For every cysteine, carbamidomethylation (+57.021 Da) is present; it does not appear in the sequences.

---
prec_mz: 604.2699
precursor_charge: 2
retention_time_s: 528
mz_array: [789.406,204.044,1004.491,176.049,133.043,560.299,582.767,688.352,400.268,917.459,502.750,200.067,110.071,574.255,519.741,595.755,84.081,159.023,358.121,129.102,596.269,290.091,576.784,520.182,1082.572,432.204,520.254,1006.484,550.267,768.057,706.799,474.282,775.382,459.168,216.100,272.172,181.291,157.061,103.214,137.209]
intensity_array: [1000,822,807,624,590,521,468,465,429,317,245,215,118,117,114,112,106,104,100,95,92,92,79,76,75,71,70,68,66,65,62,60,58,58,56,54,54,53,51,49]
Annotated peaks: 400.268 y3 | 560.299 y4 | 688.352 y5 | 789.406 y6 | 917.459 y7 | 1004.491 y8 | 502.750 y8++ | 204.044 b1 | 520.182 b4 | 129.102 y1-H2O | 176.049 a1 | 595.755 p-NH3++ | 216.100 int SQ | 84.081 Imm-K-NH3 | 133.043 Imm-C(cam)
Best hit: [Carbamyl]-CSQTQCPRK [0.99]
Calculated monoisotopic mass: 1206.5234 Da; Error: +1.5 ppm; Cleavages seen: 6 of 8; Protein match: Protein PML (PML, P29590); Residues: 479-487; Taxon: Homo sapiens; Residues the ladder does not order: P7-K9

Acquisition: Origin (species): Homo sapiens. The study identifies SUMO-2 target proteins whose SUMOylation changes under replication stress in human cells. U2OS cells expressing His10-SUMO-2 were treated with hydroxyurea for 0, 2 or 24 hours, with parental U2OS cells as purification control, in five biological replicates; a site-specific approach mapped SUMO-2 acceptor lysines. The sample: strain: U2OS; treatment: hydroxyurea; time: 24 h; extract: His10-SUMO-2 conjugate purification (denaturing). Digestion was done with trypsin. Fragmentation technique: HCD.